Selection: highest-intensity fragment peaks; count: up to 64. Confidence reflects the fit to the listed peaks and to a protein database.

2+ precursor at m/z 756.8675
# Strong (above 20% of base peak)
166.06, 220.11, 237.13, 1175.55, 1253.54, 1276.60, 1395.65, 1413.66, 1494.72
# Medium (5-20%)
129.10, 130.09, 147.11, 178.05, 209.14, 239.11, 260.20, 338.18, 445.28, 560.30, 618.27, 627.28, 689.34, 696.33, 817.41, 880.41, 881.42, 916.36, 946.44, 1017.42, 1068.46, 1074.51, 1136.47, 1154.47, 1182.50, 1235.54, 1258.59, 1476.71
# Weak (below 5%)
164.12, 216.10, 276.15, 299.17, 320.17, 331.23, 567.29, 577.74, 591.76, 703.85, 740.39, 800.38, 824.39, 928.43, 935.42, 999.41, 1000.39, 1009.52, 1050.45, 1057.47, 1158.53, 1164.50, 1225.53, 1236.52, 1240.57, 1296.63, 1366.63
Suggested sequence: VHTTQEQEDNAIK
Confidence: high
Alternative assignments: none
Mods: none | Calculated mass: 1511.7216 Da | Mass error: -0.8 ppm | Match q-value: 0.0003 | Protein match: Proliferation marker protein Ki-67 (Mki67, E9PVX6) | Protein positions: 1627-1639 | Observed mass: 1511.720 Da | Order taken from the database: none
Annotated peaks: 147.11 y1, 260.20 y2, 331.23 y3, 445.28 y4, 560.30 y5, 817.41 y7, 946.44 y8, 1074.51 y9, 1175.55 y10, 1276.60 y11, 1413.66 y12, 237.13 b2, 338.18 b3, 567.29 b5, 696.33 b6, 824.39 b7, 1068.46 b9, 1182.50 b10, 591.76 b10^2+, 1253.54 b11, 627.28 b11^2+, 1366.63 b12, 129.10 y1-18, 130.09 y1-17, 800.38 y7-17, 928.43 y8-18, 1057.47 y9-17, 1158.53 y10-17, 1258.59 y11-18, 1395.65 y12-18, 320.17 b3-18, 935.42 b8-18, 1050.45 b9-18, 1164.50 b10-18, 1235.54 b11-18, 1236.52 b11-17, 618.27 b11-18^2+, 209.14 a2, 239.11 HT internal, 299.17 NAI internal

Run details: Species: Mus musculus. Sample details: strain: EGFP-SSC cell line; material: spermatogonial stem cell lysate; time: 48 h differentiation co-culture; extract: biotin-streptavidin peptide pull-down, on-bead digest. Protease: trypsin. Data acquired on Orbitrap Fusion Lumos. Multiply charged fragments may be listed at their singly charged m/z, since the data were charge-deconvoluted.